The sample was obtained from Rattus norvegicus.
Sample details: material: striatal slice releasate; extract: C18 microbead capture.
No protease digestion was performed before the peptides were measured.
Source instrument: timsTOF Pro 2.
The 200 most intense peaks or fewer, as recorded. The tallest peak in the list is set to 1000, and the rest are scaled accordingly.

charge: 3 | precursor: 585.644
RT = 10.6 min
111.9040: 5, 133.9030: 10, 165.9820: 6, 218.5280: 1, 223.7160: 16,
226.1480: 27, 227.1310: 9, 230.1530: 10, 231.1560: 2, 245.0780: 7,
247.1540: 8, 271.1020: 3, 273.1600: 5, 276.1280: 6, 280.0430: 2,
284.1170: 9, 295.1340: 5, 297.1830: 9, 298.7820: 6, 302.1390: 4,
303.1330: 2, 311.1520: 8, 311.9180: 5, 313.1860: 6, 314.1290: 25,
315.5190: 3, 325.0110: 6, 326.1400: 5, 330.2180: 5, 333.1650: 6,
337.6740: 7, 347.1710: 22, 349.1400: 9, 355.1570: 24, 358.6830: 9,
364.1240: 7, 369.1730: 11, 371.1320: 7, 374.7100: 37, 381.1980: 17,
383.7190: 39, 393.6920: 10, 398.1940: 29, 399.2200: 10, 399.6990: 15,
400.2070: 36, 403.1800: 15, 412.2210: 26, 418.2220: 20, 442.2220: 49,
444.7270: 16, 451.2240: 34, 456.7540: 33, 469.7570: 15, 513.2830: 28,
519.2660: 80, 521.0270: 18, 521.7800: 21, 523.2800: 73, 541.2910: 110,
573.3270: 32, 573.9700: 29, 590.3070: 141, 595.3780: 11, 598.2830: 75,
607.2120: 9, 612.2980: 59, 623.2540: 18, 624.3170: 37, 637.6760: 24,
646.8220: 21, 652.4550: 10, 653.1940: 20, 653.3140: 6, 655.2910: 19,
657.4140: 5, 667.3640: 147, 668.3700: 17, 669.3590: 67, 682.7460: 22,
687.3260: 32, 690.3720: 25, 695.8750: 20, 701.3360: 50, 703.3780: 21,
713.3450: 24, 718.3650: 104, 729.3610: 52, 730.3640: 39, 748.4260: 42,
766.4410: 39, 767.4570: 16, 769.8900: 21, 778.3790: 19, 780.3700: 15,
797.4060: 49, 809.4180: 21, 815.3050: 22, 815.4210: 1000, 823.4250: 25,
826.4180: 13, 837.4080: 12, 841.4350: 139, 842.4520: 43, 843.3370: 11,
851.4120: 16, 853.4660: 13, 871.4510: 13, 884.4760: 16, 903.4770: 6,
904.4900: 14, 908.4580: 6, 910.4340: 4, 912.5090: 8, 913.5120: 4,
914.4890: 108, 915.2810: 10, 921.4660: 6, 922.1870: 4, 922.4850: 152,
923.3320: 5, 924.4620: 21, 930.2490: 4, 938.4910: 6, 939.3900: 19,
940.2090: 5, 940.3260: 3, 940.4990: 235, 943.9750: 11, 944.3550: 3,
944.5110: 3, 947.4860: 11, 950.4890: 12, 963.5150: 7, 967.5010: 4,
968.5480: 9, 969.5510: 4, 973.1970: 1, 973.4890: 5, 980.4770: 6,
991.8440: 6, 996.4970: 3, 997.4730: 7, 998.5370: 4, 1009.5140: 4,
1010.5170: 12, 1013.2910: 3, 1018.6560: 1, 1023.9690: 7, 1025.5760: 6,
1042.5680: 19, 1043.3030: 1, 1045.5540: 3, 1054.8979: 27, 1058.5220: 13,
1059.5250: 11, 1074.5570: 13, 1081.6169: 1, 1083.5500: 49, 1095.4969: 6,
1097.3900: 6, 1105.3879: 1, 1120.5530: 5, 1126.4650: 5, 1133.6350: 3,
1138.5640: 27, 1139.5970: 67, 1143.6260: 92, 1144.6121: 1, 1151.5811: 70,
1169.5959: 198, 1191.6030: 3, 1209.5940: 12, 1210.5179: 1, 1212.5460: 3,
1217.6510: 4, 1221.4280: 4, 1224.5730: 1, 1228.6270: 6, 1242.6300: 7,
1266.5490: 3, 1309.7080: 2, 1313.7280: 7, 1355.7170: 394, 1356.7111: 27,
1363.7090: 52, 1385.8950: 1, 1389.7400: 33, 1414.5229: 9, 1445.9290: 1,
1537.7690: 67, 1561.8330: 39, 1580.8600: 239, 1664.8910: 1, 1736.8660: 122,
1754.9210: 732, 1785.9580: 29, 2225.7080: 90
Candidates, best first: {"SSPKPDTKVPQATAEAK": 0.99}
Molecular formula: C75H127N21O27 | Theoretical neutral mass: 1753.9210 Da | Share of listed intensity explained: 64% | Bonds covered: 11 of 16 | Order not shown by the fragments: P3-K4, P5-D6, A14-E15, A16-K17
What each peak is: 418.22 y4, 519.27 y5 +T, 590.31 y6 +A, 718.37 y7 +Q, 815.42 y8 +P, 914.49 y9 +V, 1042.57 y10 +K, 521.78 y10²⁺, 1143.63 y11 +T, 1355.72 y13 +PD, 1580.86 y15 +PK, 400.21 b4, 612.30 b6 +PD, 713.35 b7 +T, 841.44 b8 +K, 940.50 b9 +V, 669.36 b13²⁺, 1537.77 b15 +AE, 701.34 y7-NH3, 797.41 y8-H2O, 399.22 y8-H2O²⁺, 399.70 y8-NH3²⁺, 1025.58 y10-NH3, 513.28 y10-NH3²⁺, 823.43 b8-H2O, 412.22 b8-H2O²⁺, 922.49 b9-H2O, 695.88 b14-H2O²⁺, 912.51 a9, 1754.92 prec, 313.19 int(SPK), 314.13 int(PDT), 398.19 int(PQAT), 442.22 int(KPDT), 541.29 int(PDTKV), 598.28 int(PQATAE), 667.36 int(PKPDTK), 668.37 int(PKPDTK) 13C, 842.45 b8 13C, 913.51 a9 13C, 1144.61 y11 13C, 1356.71 y13 13C